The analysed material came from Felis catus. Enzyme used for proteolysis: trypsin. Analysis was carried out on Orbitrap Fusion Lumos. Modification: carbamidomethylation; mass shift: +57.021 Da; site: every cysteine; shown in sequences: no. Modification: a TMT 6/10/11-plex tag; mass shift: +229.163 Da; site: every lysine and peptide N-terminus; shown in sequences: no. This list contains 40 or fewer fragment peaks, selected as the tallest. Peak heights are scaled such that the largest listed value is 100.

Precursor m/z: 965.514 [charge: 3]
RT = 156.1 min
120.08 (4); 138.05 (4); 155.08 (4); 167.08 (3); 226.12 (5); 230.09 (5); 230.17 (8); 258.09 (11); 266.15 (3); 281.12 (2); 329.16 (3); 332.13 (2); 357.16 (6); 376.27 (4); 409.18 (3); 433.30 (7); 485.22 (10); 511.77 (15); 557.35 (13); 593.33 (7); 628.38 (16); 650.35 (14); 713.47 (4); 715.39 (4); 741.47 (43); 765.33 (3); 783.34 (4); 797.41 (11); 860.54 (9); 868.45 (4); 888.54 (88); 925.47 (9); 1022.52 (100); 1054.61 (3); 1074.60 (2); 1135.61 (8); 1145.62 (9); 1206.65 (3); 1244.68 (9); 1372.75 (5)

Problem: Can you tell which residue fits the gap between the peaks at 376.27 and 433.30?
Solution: Difference 57.03, in line with glycine (G) (residue mass 57.02).

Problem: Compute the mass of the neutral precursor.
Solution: 2893.520 Da = 3 × (m/z − 1.00728).

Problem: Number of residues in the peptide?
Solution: The peptide is 24 residues long.

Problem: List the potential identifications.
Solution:
1. VLDALFPCVQGGTTAIPGAFGCGK - 99%

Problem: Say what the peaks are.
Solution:
376.27  y(1)+
433.30  y(2)+
593.33  y(3)+
650.35  y(4)+
797.41  y(5)+
868.45  y(6)+
925.47  y(7)+
1022.52  y(8)+
511.77  y(8)++
1135.61  y(9)+
1206.65  y(10)+
557.35  b(3)+
628.38  b(4)+
741.47  b(5)+
888.54  b(6)+
1145.62  b(8)+
1244.68  b(9)+
1372.75  b(10)+
713.47  a(5)+
860.54  a(6)+
155.08  int PG
226.12  int PGA
230.09  int PC-CO
258.09  int PC
357.16  int PCV
485.22  int PCVQ
120.08  immonium F
230.17  tag ion

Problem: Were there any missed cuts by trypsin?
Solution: Count: 0.

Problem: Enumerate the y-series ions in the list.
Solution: y1, y2, y3, y4, y5, y6, y7, y8, y9 and y10.

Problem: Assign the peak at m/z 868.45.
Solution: That's y(6)+ at m/z 868.45, in other words the last 6 residues (AFGCGK), charge 1+.